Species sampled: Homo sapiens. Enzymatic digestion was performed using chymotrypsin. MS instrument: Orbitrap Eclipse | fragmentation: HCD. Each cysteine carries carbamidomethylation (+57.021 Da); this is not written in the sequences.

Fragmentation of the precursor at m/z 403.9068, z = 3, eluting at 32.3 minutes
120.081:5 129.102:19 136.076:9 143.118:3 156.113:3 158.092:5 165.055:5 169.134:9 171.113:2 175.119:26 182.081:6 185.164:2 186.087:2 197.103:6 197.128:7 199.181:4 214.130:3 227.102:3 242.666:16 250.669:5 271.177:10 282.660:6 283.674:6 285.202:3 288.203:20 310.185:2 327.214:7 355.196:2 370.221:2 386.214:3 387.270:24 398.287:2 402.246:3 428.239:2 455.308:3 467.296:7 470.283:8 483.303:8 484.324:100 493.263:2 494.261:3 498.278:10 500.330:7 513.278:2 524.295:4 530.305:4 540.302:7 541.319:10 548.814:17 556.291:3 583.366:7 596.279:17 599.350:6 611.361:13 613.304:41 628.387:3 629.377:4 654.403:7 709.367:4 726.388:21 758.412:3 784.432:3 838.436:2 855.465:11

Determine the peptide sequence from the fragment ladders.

With m/z 403.9068 and charge 3+, the precursor has a neutral mass of 1208.699 Da.

With water plus a proton (19.018) as the starting point, the y ladder from the C-terminus reads:
y1 175.119: +156.101 = R
y2 288.203: +113.084 = L/I
y3 387.270: +99.067 = V
y4 484.324: +97.054 = P
y5 599.350: +115.026 = D
y7 784.432: +185.082 = possibly A + N, or G + Q (order not shown)
Last y ion to MH+: 425.27 = residues left unassigned

Take a proton (1.007) as the start and read the b series from the N-terminus:
b2 171.113: +170.106 = possibly A + V, or G + L/I (order not shown)
b3 327.214: +156.101 = R
b(n) 483.303: +156.089 = possibly R, or G + V (order not shown)
b(n) 611.361: +128.058 = Q
b(n) 726.388: +115.027 = D

Given the precursor mass, the b ion at 327.214 and the y ion at 784.432 break bonds that are 99.07 apart: V
Given the precursor mass, the b ion at 483.303 and the y ion at 784.432 break bonds that are 57.02 apart: G

These singly charged ions give only part of the sequence: [170.106 Da]RVGQDPVLR. I and L are not distinguished.

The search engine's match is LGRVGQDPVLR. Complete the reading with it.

LG accounts for the 170.106 gap (calc. 170.106).
Total: 1208.699 Da calculated, 1208.699 Da from the precursor.

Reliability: 0.99
Explained peaks: a2+ (143.118), y1-NH3+ (158.092), int PV-CO (169.134), b2+ (171.113), y1+ (175.119), int GQ (186.087), int PV (197.128), int GR (214.130), y4++ (242.666), y2-NH3+ (271.177), y2+ (288.203), b3-NH3+ (310.185), b3+ (327.214), int GRVG (370.221), y3+ (387.270), a5+ (455.308), y4-NH3+ (467.296), b5+ (483.303), y4+ (484.324), y10-NH3++ (540.302), y10++ (548.814), a6+ (583.366), y5+ (599.350), b6+ (611.361), b7-NH3+ (709.367), b7+ (726.388), y7+ (784.432)